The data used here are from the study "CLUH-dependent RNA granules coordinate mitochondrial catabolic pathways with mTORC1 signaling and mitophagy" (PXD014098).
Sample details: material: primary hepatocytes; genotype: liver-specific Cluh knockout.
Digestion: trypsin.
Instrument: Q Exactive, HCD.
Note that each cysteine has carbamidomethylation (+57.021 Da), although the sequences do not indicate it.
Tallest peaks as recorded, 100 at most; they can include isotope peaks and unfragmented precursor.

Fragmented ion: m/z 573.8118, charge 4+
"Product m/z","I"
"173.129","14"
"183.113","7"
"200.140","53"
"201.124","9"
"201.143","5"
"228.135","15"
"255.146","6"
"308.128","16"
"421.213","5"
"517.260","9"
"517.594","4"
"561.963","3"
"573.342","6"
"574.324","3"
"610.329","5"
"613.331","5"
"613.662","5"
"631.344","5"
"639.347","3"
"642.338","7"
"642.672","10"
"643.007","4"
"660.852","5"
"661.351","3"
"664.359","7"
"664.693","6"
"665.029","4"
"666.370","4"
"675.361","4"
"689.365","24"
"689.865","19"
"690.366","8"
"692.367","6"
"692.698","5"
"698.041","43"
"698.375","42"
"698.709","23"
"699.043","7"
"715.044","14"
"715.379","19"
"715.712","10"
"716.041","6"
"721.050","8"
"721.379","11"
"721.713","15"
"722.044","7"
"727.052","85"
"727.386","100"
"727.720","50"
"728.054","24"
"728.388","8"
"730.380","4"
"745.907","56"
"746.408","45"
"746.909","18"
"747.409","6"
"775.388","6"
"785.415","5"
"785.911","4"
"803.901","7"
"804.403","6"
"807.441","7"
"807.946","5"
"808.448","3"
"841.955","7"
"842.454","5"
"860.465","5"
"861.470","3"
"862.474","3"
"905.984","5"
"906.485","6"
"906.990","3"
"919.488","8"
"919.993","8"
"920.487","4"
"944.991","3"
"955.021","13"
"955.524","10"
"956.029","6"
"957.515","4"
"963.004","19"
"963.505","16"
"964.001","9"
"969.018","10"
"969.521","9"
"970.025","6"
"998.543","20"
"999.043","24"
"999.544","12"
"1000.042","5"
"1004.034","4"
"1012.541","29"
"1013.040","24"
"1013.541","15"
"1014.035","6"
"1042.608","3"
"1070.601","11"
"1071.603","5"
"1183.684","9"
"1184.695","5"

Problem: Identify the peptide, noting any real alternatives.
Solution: ISTSVRELENFRHLLQNVH
Confidence in the match: 99%

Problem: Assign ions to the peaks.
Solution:
* 255.15 = y(2)
* 610.33 = y(5)
* 860.47 = y(7)
* 639.35 = y(10)^2+
* 664.36 = y(16)^3+
* 698.04 = y(17)^3+
* 727.05 = y(18)^3+
* 201.12 = b(2)
* 785.42 = b(13)^2+
* 841.96 = b(14)^2+
* 183.11 = b(2)-18
* 173.13 = a(2)
* 664.69 = y(16)^3+ M+1
* 665.03 = y(16)^3+ M+2
* 698.38 = y(17)^3+ M+1
* 698.71 = y(17)^3+ M+2
* 699.04 = y(17)^3+ M+3
* 727.39 = y(18)^3+ M+1
* 727.72 = y(18)^3+ M+2
* 728.05 = y(18)^3+ M+3
* 785.91 = b(13)^2+ M+1
* 842.45 = b(14)^2+ M+1
* 861.47 = y(7) M+1
* 862.47 = y(7) M+2

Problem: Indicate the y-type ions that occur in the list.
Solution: y2, y5, y7, y10, y16, y17 and y18.